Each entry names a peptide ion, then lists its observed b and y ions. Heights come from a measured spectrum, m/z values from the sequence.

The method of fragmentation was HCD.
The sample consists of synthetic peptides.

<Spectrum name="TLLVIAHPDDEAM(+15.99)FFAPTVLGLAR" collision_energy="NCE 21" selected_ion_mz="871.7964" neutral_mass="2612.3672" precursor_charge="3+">
<ms2>
  <ion mz="826.515" intensity="100.0" annotation="y8"/>
  <ion mz="711.850" intensity="54.0" annotation="b13++"/>
  <ion mz="897.552" intensity="42.0" annotation="y9"/>
  <ion mz="413.761" intensity="41.0" annotation="y8++"/>
  <ion mz="785.385" intensity="36.0" annotation="b14++"/>
  <ion mz="858.919" intensity="21.0" annotation="b15++"/>
  <ion mz="894.437" intensity="20.0" annotation="b16++"/>
  <ion mz="1044.620" intensity="19.0" annotation="y10"/>
  <ion mz="449.279" intensity="11.0" annotation="y9++"/>
  <ion mz="416.262" intensity="10.0" annotation="y4"/>
  <ion mz="638.333" intensity="10.0" annotation="b12++"/>
  <ion mz="529.346" intensity="9.0" annotation="y5"/>
  <ion mz="1191.688" intensity="9.0" annotation="y11"/>
  <ion mz="1422.693" intensity="8.0" annotation="b13"/>
  <ion mz="1275.658" intensity="7.0" annotation="b12"/>
  <ion mz="215.139" intensity="6.0" annotation="b2"/>
  <ion mz="669.866" intensity="6.0" annotation="y12++"/>
  <ion mz="328.223" intensity="5.0" annotation="b3"/>
  <ion mz="1787.867" intensity="5.0" annotation="b16"/>
  <ion mz="427.292" intensity="4.0" annotation="b4"/>
  <ion mz="596.348" intensity="4.0" annotation="y11++"/>
  <ion mz="246.156" intensity="3.0" annotation="y2"/>
  <ion mz="729.462" intensity="3.0" annotation="y7"/>
  <ion mz="748.472" intensity="3.0" annotation="b7"/>
  <ion mz="1094.049" intensity="3.0" annotation="y20++"/>
  <ion mz="1200.125" intensity="3.0" annotation="y22++"/>
  <ion mz="1204.621" intensity="3.0" annotation="b11"/>
  <ion mz="1569.762" intensity="3.0" annotation="b14"/>
  <ion mz="522.814" intensity="2.0" annotation="y10++"/>
  <ion mz="540.376" intensity="2.0" annotation="b5"/>
  <ion mz="602.814" intensity="2.0" annotation="b11++"/>
  <ion mz="611.413" intensity="2.0" annotation="b6"/>
  <ion mz="628.414" intensity="2.0" annotation="y6"/>
  <ion mz="1143.583" intensity="2.0" annotation="y21++"/>
  <ion mz="1716.830" intensity="2.0" annotation="b15"/>
  <ion mz="175.119" intensity="1.0" annotation="y1"/>
  <ion mz="359.240" intensity="1.0" annotation="y3"/>
  <ion mz="933.459" intensity="1.0" annotation="y17++"/>
  <ion mz="1037.507" intensity="1.0" annotation="y19++"/>
</ms2>
</Spectrum>

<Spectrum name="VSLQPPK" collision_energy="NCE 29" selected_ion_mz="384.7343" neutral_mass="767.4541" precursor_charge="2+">
<ms2>
  <ion mz="341.218" intensity="100.0" annotation="y3"/>
  <ion mz="669.393" intensity="38.0" annotation="y6"/>
  <ion mz="244.166" intensity="13.0" annotation="y2"/>
  <ion mz="187.108" intensity="9.0" annotation="b2"/>
  <ion mz="582.361" intensity="8.0" annotation="y5"/>
  <ion mz="147.113" intensity="5.0" annotation="y1"/>
  <ion mz="622.356" intensity="4.0" annotation="b6"/>
  <ion mz="469.277" intensity="3.0" annotation="y4"/>
</ms2>
</Spectrum>

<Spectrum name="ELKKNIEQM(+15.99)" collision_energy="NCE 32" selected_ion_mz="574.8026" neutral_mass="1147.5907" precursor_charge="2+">
<ms2>
  <ion mz="166.053" intensity="100.0" annotation="y1"/>
  <ion mz="294.112" intensity="22.0" annotation="y2"/>
  <ion mz="613.367" intensity="18.0" annotation="b5"/>
  <ion mz="778.376" intensity="18.0" annotation="y6"/>
  <ion mz="906.471" intensity="17.0" annotation="y7"/>
  <ion mz="855.493" intensity="16.0" annotation="b7"/>
  <ion mz="726.451" intensity="15.0" annotation="b6"/>
  <ion mz="510.281" intensity="14.0" annotation="y8++"/>
  <ion mz="983.552" intensity="13.0" annotation="b8"/>
  <ion mz="453.739" intensity="11.0" annotation="y7++"/>
  <ion mz="243.134" intensity="5.0" annotation="b2"/>
  <ion mz="492.280" intensity="5.0" annotation="b8++"/>
</ms2>
</Spectrum>

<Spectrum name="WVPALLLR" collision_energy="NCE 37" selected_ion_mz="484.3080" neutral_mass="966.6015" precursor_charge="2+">
<ms2>
  <ion mz="682.461" intensity="100.0" annotation="y6"/>
  <ion mz="585.408" intensity="33.0" annotation="y5"/>
  <ion mz="514.371" intensity="24.0" annotation="y4"/>
  <ion mz="175.119" intensity="13.0" annotation="y1"/>
  <ion mz="341.734" intensity="13.0" annotation="y6++"/>
  <ion mz="401.287" intensity="8.0" annotation="y3"/>
  <ion mz="286.155" intensity="4.0" annotation="b2"/>
  <ion mz="288.203" intensity="3.0" annotation="y2"/>
  <ion mz="781.529" intensity="3.0" annotation="y7"/>
</ms2>
</Spectrum>

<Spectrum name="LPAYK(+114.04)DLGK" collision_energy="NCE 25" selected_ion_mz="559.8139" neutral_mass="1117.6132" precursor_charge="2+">
<ms2>
  <ion mz="503.272" intensity="100.0" annotation="y8++"/>
  <ion mz="908.484" intensity="24.0" annotation="y7"/>
  <ion mz="1005.536" intensity="11.0" annotation="y8"/>
  <ion mz="837.446" intensity="9.0" annotation="y6"/>
  <ion mz="317.218" intensity="8.0" annotation="y3"/>
  <ion mz="802.409" intensity="8.0" annotation="b6"/>
  <ion mz="211.144" intensity="7.0" annotation="b2"/>
  <ion mz="454.745" intensity="5.0" annotation="y7++"/>
  <ion mz="674.383" intensity="5.0" annotation="y5"/>
  <ion mz="204.134" intensity="3.0" annotation="y2"/>
  <ion mz="282.181" intensity="3.0" annotation="b3"/>
  <ion mz="915.493" intensity="3.0" annotation="b7"/>
  <ion mz="147.113" intensity="2.0" annotation="y1"/>
  <ion mz="432.245" intensity="2.0" annotation="y4"/>
  <ion mz="445.245" intensity="2.0" annotation="b4"/>
  <ion mz="972.515" intensity="2.0" annotation="b8"/>
  <ion mz="687.382" intensity="1.0" annotation="b5"/>
</ms2>
</Spectrum>

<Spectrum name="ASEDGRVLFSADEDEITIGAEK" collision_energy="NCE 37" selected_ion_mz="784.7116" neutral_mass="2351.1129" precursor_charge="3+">
<ms2>
  <ion mz="404.214" intensity="100.0" annotation="y4"/>
  <ion mz="618.346" intensity="76.0" annotation="y6"/>
  <ion mz="975.499" intensity="50.0" annotation="y9"/>
  <ion mz="828.421" intensity="49.0" annotation="b8"/>
  <ion mz="517.298" intensity="39.0" annotation="y5"/>
  <ion mz="616.269" intensity="34.0" annotation="b6"/>
  <ion mz="731.430" intensity="29.0" annotation="y7"/>
  <ion mz="159.076" intensity="26.0" annotation="b2"/>
  <ion mz="147.113" intensity="25.0" annotation="y1"/>
  <ion mz="276.155" intensity="25.0" annotation="y2"/>
  <ion mz="715.337" intensity="24.0" annotation="b7"/>
  <ion mz="347.193" intensity="21.0" annotation="y3"/>
  <ion mz="1248.585" intensity="19.0" annotation="b12"/>
  <ion mz="1062.521" intensity="16.0" annotation="b10"/>
  <ion mz="860.472" intensity="15.0" annotation="y8"/>
  <ion mz="1133.559" intensity="11.0" annotation="b11"/>
  <ion mz="1219.569" intensity="11.0" annotation="y11"/>
  <ion mz="1104.542" intensity="8.0" annotation="y10"/>
  <ion mz="1492.655" intensity="6.0" annotation="b14"/>
  <ion mz="403.146" intensity="5.0" annotation="b4"/>
  <ion mz="1621.698" intensity="4.0" annotation="b15"/>
  <ion mz="1290.606" intensity="3.0" annotation="y12"/>
  <ion mz="1377.638" intensity="3.0" annotation="y13"/>
  <ion mz="414.714" intensity="2.0" annotation="b8++"/>
</ms2>
</Spectrum>

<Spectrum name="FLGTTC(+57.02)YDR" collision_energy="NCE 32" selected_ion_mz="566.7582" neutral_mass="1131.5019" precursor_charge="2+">
<ms2>
  <ion mz="872.357" intensity="100.0" annotation="y7"/>
  <ion mz="261.160" intensity="15.0" annotation="b2"/>
  <ion mz="714.288" intensity="14.0" annotation="y5"/>
  <ion mz="175.119" intensity="11.0" annotation="y1"/>
  <ion mz="613.240" intensity="8.0" annotation="y4"/>
  <ion mz="815.335" intensity="8.0" annotation="y6"/>
  <ion mz="985.441" intensity="8.0" annotation="y8"/>
  <ion mz="453.209" intensity="4.0" annotation="y3"/>
  <ion mz="318.181" intensity="3.0" annotation="b3"/>
  <ion mz="290.146" intensity="1.0" annotation="y2"/>
  <ion mz="357.647" intensity="1.0" annotation="y5++"/>
</ms2>
</Spectrum>

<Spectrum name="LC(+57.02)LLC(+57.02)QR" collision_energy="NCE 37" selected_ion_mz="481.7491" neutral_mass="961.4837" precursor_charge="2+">
<ms2>
  <ion mz="689.376" intensity="100.0" annotation="y5"/>
  <ion mz="576.292" intensity="74.0" annotation="y4"/>
  <ion mz="274.122" intensity="46.0" annotation="b2"/>
  <ion mz="849.407" intensity="45.0" annotation="y6"/>
  <ion mz="463.208" intensity="37.0" annotation="y3"/>
  <ion mz="175.119" intensity="22.0" annotation="y1"/>
  <ion mz="387.206" intensity="11.0" annotation="b3"/>
  <ion mz="303.178" intensity="10.0" annotation="y2"/>
</ms2>
</Spectrum>

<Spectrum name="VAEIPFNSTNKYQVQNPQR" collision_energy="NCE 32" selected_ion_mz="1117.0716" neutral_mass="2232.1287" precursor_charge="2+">
<ms2>
  <ion mz="300.155" intensity="100.0" annotation="b3"/>
  <ion mz="910.956" intensity="100.0" annotation="y15++"/>
  <ion mz="1820.904" intensity="46.9" annotation="y15"/>
  <ion mz="171.113" intensity="44.4" annotation="b2"/>
  <ion mz="1032.522" intensity="34.6" annotation="y8"/>
  <ion mz="400.230" intensity="21.0" annotation="y3"/>
  <ion mz="869.459" intensity="18.5" annotation="y7"/>
  <ion mz="642.332" intensity="16.1" annotation="y5"/>
  <ion mz="1462.740" intensity="14.8" annotation="y12"/>
  <ion mz="514.273" intensity="13.6" annotation="y4"/>
  <ion mz="741.400" intensity="13.6" annotation="y6"/>
  <ion mz="967.498" intensity="13.6" annotation="y16++"/>
  <ion mz="1375.708" intensity="12.3" annotation="y11"/>
  <ion mz="1160.617" intensity="11.1" annotation="y9"/>
  <ion mz="1274.660" intensity="11.1" annotation="y10"/>
  <ion mz="413.239" intensity="9.9" annotation="b4"/>
  <ion mz="175.119" intensity="8.6" annotation="y1"/>
  <ion mz="788.895" intensity="8.6" annotation="y13++"/>
  <ion mz="1576.783" intensity="7.4" annotation="y13"/>
  <ion mz="1723.851" intensity="6.2" annotation="y14"/>
  <ion mz="862.429" intensity="3.7" annotation="y14++"/>
  <ion mz="731.873" intensity="2.5" annotation="y12++"/>
  <ion mz="771.404" intensity="2.5" annotation="b7"/>
  <ion mz="959.483" intensity="2.5" annotation="b9"/>
  <ion mz="1032.019" intensity="2.5" annotation="y17++"/>
  <ion mz="1067.537" intensity="1.2" annotation="y18++"/>
  <ion mz="1364.684" intensity="1.2" annotation="b12"/>
</ms2>
</Spectrum>

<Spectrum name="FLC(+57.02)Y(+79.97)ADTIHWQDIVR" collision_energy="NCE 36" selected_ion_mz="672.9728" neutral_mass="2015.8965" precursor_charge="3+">
<ms2>
  <ion mz="816.436" intensity="100.0" annotation="y6"/>
  <ion mz="953.495" intensity="82.0" annotation="y7"/>
  <ion mz="175.119" intensity="43.0" annotation="y1"/>
  <ion mz="477.251" intensity="40.0" annotation="y7++"/>
  <ion mz="387.271" intensity="37.0" annotation="y3"/>
  <ion mz="630.357" intensity="36.0" annotation="y5"/>
  <ion mz="798.864" intensity="20.0" annotation="y12++"/>
  <ion mz="878.879" intensity="20.0" annotation="y13++"/>
  <ion mz="677.349" intensity="18.0" annotation="y11++"/>
  <ion mz="261.160" intensity="17.0" annotation="b2"/>
  <ion mz="502.298" intensity="14.0" annotation="y4"/>
  <ion mz="1066.579" intensity="12.0" annotation="y8"/>
  <ion mz="1167.627" intensity="9.0" annotation="y9"/>
  <ion mz="641.831" intensity="8.0" annotation="y10++"/>
  <ion mz="1353.691" intensity="8.0" annotation="y11"/>
  <ion mz="584.317" intensity="5.0" annotation="y9++"/>
</ms2>
</Spectrum>

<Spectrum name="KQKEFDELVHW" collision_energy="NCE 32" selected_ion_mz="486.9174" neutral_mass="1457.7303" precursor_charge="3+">
<ms2>
  <ion mz="342.156" intensity="100.0" annotation="y2"/>
  <ion mz="205.097" intensity="40.0" annotation="y1"/>
  <ion mz="441.224" intensity="31.0" annotation="y3"/>
  <ion mz="683.351" intensity="31.0" annotation="y5"/>
  <ion mz="798.378" intensity="29.0" annotation="y6"/>
  <ion mz="554.309" intensity="26.0" annotation="y4"/>
  <ion mz="1117.589" intensity="21.0" annotation="b9"/>
  <ion mz="1018.520" intensity="16.0" annotation="b8"/>
  <ion mz="388.701" intensity="15.0" annotation="b6++"/>
  <ion mz="627.828" intensity="14.0" annotation="b10++"/>
  <ion mz="905.436" intensity="11.0" annotation="b7"/>
  <ion mz="509.764" intensity="10.0" annotation="b8++"/>
  <ion mz="945.446" intensity="10.0" annotation="y7"/>
  <ion mz="257.161" intensity="9.0" annotation="b2"/>
  <ion mz="1074.489" intensity="9.0" annotation="y8"/>
  <ion mz="661.367" intensity="8.0" annotation="b5"/>
  <ion mz="601.796" intensity="7.0" annotation="y9++"/>
  <ion mz="776.394" intensity="7.0" annotation="b6"/>
  <ion mz="453.222" intensity="6.0" annotation="b7++"/>
  <ion mz="665.825" intensity="6.0" annotation="y10++"/>
  <ion mz="331.187" intensity="5.0" annotation="b5++"/>
  <ion mz="385.256" intensity="5.0" annotation="b3"/>
  <ion mz="514.298" intensity="5.0" annotation="b4"/>
</ms2>
</Spectrum>

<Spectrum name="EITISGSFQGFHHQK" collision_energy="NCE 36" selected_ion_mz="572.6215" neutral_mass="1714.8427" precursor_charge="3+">
<ms2>
  <ion mz="630.299" intensity="100.0" annotation="y11++"/>
  <ion mz="753.379" intensity="72.0" annotation="y6"/>
  <ion mz="412.230" intensity="61.0" annotation="y3"/>
  <ion mz="549.289" intensity="40.0" annotation="y4"/>
  <ion mz="1259.592" intensity="32.0" annotation="y11"/>
  <ion mz="586.783" intensity="30.0" annotation="y10++"/>
  <ion mz="243.134" intensity="28.0" annotation="b2"/>
  <ion mz="514.757" intensity="20.0" annotation="y8++"/>
  <ion mz="275.171" intensity="19.0" annotation="y2"/>
  <ion mz="558.273" intensity="19.0" annotation="y9++"/>
  <ion mz="881.438" intensity="16.0" annotation="y7"/>
  <ion mz="1028.506" intensity="16.0" annotation="y8"/>
  <ion mz="147.113" intensity="13.0" annotation="y1"/>
  <ion mz="686.841" intensity="13.0" annotation="y12++"/>
  <ion mz="696.358" intensity="12.0" annotation="y5"/>
  <ion mz="737.365" intensity="11.0" annotation="y13++"/>
  <ion mz="1172.560" intensity="10.0" annotation="y10"/>
  <ion mz="344.182" intensity="9.0" annotation="b3"/>
  <ion mz="377.193" intensity="9.0" annotation="y6++"/>
  <ion mz="1115.538" intensity="7.0" annotation="y9"/>
  <ion mz="441.222" intensity="5.0" annotation="y7++"/>
</ms2>
</Spectrum>

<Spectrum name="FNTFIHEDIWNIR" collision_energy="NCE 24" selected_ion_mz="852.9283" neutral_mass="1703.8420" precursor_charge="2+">
<ms2>
  <ion mz="1082.538" intensity="100.0" annotation="y8"/>
  <ion mz="722.373" intensity="40.0" annotation="y11++"/>
  <ion mz="945.479" intensity="40.0" annotation="y7"/>
  <ion mz="1195.622" intensity="30.0" annotation="y9"/>
  <ion mz="363.166" intensity="24.0" annotation="b3"/>
  <ion mz="541.773" intensity="24.0" annotation="y8++"/>
  <ion mz="816.436" intensity="24.0" annotation="y6"/>
  <ion mz="701.409" intensity="23.0" annotation="y5"/>
  <ion mz="760.378" intensity="20.0" annotation="b6"/>
  <ion mz="671.849" intensity="18.0" annotation="y10++"/>
  <ion mz="510.235" intensity="16.0" annotation="b4"/>
  <ion mz="588.325" intensity="15.0" annotation="y4"/>
  <ion mz="262.119" intensity="14.0" annotation="b2"/>
  <ion mz="889.420" intensity="14.0" annotation="b7"/>
  <ion mz="623.319" intensity="13.0" annotation="b5"/>
  <ion mz="779.394" intensity="13.0" annotation="y12++"/>
  <ion mz="1004.447" intensity="11.0" annotation="b8"/>
  <ion mz="175.119" intensity="10.0" annotation="y1"/>
  <ion mz="402.246" intensity="10.0" annotation="y3"/>
  <ion mz="598.315" intensity="10.0" annotation="y9++"/>
  <ion mz="1342.690" intensity="10.0" annotation="y10"/>
  <ion mz="1117.531" intensity="9.0" annotation="b9"/>
  <ion mz="1530.738" intensity="5.0" annotation="b12"/>
  <ion mz="288.203" intensity="4.0" annotation="y2"/>
  <ion mz="1303.611" intensity="4.0" annotation="b10"/>
  <ion mz="1417.654" intensity="4.0" annotation="b11"/>
  <ion mz="1443.738" intensity="4.0" annotation="y11"/>
  <ion mz="709.330" intensity="1.0" annotation="b11++"/>
</ms2>
</Spectrum>

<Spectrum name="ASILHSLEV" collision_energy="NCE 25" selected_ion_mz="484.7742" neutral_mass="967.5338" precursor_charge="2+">
<ms2>
  <ion mz="118.086" intensity="100.0" annotation="y1"/>
  <ion mz="851.462" intensity="61.0" annotation="b8"/>
  <ion mz="159.076" intensity="18.0" annotation="b2"/>
  <ion mz="426.235" intensity="18.0" annotation="b8++"/>
  <ion mz="810.472" intensity="15.0" annotation="y7"/>
  <ion mz="722.420" intensity="14.0" annotation="b7"/>
  <ion mz="697.388" intensity="13.0" annotation="y6"/>
  <ion mz="272.160" intensity="11.0" annotation="b3"/>
  <ion mz="522.303" intensity="11.0" annotation="b5"/>
  <ion mz="405.740" intensity="10.0" annotation="y7++"/>
  <ion mz="247.129" intensity="9.0" annotation="y2"/>
  <ion mz="584.304" intensity="8.0" annotation="y5"/>
  <ion mz="897.504" intensity="8.0" annotation="y8"/>
  <ion mz="609.336" intensity="5.0" annotation="b6"/>
</ms2>
</Spectrum>